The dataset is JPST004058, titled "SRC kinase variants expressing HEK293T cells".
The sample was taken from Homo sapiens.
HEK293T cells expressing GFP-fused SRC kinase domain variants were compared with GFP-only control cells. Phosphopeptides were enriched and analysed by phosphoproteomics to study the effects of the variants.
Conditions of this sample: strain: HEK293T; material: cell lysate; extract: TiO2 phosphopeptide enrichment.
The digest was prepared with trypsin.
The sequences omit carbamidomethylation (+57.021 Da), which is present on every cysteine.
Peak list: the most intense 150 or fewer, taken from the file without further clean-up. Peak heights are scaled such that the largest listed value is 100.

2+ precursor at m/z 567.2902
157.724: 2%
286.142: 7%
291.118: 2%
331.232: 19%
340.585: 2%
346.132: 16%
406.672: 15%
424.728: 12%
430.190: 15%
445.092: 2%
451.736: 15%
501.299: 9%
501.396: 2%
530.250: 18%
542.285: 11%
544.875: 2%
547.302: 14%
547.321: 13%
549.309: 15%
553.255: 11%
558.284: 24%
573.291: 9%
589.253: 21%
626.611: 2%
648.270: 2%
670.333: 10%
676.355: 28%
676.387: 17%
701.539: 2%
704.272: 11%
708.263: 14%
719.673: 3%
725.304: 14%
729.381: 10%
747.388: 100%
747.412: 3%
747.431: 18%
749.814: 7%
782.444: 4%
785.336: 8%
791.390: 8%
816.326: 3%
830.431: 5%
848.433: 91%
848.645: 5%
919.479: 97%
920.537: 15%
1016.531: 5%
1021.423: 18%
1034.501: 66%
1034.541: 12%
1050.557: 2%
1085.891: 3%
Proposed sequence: VDATAETDLAK [99%]
Calculated mass: 1132.5612 Da | Mass error: +4.1 ppm | Matched intensity: 59% | Bonds covered: 7 of 10 | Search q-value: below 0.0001 | Source protein: Protein disulfide-isomerase A4 (PDIA4, P13667) | Position in protein: 235-245
Matched peaks: b3 (286.14), y3 (331.23), y8^2 (424.73), y9-17^2 (451.74), y5 (547.30), prec-18^2 (558.28), y6 (676.36), y7-18 (729.38), y7 (747.39), b8-18 (785.34), y8-18 (830.43), y8 (848.43), y9 (919.48), y10 (1034.50)